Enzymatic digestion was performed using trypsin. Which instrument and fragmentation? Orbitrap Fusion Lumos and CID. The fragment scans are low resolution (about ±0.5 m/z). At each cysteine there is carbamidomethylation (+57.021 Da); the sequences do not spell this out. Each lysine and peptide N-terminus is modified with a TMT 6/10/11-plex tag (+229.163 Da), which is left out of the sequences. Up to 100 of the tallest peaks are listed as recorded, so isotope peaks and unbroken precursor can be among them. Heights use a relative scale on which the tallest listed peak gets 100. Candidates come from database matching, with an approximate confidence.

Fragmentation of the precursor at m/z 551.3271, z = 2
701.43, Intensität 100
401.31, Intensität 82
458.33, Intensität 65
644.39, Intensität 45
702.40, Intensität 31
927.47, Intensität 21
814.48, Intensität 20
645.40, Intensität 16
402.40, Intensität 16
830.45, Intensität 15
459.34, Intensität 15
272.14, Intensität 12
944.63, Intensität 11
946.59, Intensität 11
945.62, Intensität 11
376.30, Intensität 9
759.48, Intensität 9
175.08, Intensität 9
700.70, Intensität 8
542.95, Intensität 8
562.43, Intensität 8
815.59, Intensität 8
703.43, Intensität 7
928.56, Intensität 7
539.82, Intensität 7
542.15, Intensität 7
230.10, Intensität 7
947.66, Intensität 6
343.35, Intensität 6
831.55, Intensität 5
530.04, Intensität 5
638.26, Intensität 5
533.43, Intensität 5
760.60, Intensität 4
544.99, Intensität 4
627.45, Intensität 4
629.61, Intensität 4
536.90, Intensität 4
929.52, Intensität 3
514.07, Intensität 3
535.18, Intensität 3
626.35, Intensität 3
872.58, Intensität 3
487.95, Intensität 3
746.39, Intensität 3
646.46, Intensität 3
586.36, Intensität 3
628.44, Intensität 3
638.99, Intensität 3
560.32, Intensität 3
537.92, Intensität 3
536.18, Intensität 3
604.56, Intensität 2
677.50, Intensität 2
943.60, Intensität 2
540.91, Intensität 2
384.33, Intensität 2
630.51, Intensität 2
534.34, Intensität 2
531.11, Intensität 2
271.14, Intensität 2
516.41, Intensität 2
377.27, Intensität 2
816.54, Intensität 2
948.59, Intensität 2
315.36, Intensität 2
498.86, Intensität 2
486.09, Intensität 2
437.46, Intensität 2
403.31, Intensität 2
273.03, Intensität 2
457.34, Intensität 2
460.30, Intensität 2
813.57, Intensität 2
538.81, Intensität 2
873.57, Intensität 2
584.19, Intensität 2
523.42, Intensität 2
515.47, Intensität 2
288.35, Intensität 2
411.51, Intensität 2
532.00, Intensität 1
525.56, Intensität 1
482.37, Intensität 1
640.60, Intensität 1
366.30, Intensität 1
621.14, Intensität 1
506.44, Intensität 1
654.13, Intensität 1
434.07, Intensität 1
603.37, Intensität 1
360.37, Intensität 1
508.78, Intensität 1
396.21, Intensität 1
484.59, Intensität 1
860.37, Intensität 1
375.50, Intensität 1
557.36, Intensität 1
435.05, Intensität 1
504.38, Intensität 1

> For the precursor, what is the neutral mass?
Take the m/z, subtract 1.00728, multiply what remains by 2, and you get 1100.640 Da.

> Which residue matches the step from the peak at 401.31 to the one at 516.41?
Observed difference: 115.10. Matching residue: aspartate (D). Residue mass: 115.03.

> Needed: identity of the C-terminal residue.
Arginine, i.e. R.

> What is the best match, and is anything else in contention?
LDQDILR
Confidence in the match: confident

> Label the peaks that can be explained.
175.08	y1
401.31	y3
516.41	y4
644.39	y5
759.48	y6
343.35	b1
458.33	b2
586.36	b3
701.43	b4
814.48	b5
927.47	b6
271.14	y2-NH3
384.33	y3-NH3
626.35	y5-H2O
627.45	y5-NH3
402.40	y3 iso1
459.34	b2 iso1
645.40	y5 iso1
702.40	b4 iso1
760.60	y6 iso1
815.59	b5 iso1
928.56	b6 iso1

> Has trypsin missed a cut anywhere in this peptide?
No site was missed.

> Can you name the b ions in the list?
b1, b2, b3, b4, b5 and b6.